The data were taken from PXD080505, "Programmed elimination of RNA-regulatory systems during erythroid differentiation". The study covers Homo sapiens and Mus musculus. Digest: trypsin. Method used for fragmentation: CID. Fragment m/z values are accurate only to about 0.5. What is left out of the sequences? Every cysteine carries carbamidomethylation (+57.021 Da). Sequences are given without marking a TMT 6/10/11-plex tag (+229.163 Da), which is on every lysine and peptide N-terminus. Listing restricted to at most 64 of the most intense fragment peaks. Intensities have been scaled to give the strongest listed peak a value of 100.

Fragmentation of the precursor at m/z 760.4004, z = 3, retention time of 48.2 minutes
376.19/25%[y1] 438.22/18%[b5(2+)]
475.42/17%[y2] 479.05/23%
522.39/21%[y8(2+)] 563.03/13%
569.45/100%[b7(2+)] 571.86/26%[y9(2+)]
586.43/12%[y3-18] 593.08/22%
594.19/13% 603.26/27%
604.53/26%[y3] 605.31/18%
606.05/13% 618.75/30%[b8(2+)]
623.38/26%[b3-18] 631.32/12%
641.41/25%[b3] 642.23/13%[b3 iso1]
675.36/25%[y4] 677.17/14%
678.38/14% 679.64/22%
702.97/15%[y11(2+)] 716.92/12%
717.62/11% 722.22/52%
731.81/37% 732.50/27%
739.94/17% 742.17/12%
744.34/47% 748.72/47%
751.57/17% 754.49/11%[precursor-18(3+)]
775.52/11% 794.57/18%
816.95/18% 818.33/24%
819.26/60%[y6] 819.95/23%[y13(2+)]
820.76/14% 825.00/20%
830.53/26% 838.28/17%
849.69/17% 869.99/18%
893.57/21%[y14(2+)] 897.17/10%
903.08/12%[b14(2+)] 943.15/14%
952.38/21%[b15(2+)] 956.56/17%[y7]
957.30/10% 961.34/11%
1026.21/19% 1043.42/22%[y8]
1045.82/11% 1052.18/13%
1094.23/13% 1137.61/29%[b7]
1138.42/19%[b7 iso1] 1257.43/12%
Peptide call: TYFPHFDVSHGSAQ(deam)VK (confident, 98%)
Modifications: deamidation on Q14
Calculated monoisotopic mass: 2278.1788 Da
Precursor mass error: +0.2 ppm
Matched intensity: 45%
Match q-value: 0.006
Precursor neutral mass: 2278.179 Da